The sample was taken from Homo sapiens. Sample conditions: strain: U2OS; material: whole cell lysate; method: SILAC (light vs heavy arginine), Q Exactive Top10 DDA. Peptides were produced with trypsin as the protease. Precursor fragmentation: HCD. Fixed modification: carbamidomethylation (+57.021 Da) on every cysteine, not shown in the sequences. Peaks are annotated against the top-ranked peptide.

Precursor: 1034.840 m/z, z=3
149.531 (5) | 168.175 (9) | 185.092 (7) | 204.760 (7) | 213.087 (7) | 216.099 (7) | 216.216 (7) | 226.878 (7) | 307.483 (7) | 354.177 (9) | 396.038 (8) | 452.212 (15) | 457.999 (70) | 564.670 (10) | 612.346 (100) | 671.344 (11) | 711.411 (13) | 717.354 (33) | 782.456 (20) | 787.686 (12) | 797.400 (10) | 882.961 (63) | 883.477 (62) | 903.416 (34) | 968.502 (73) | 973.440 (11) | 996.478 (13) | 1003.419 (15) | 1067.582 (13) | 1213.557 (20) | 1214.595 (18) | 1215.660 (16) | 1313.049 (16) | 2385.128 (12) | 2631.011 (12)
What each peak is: 452.212 [int PPQE]; 612.346 [y6]; 711.411 [y7]; 782.456 [y8]; 882.961 [y17++]; 968.502 [y10]; 1067.582 [y11]
ID: [Carbamyl]-M[Oxidation]SVYNAVGEGPSSPPQEVFVGEAVPTAAPR
Confidence: uncertain
Other candidates: -